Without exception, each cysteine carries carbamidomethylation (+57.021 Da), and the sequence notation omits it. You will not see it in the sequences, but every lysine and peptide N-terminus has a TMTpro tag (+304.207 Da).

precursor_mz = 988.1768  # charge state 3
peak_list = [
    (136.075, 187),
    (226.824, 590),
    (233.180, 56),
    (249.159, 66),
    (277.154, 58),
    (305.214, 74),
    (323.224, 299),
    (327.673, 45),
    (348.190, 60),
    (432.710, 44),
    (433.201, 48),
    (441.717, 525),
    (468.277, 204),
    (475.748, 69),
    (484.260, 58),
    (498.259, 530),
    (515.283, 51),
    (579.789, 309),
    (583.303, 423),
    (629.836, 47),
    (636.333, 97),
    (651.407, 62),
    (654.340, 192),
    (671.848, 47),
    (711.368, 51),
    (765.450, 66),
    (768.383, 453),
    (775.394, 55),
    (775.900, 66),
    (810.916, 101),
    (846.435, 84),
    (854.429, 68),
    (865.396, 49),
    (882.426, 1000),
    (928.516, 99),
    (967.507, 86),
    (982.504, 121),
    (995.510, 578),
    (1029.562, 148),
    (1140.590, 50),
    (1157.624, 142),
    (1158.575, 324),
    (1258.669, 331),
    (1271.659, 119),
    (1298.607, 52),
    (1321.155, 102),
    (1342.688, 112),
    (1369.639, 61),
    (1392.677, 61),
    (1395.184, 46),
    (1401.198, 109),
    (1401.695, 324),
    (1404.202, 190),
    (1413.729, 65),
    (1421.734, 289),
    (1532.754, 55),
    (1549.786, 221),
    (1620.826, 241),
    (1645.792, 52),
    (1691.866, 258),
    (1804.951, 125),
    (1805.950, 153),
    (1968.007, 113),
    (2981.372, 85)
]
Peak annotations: no ion series assigned
Leading candidate: no reliable match
Neutral mass: 2961.509 Da

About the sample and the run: Digested with trypsin. Measured on Orbitrap Fusion Lumos.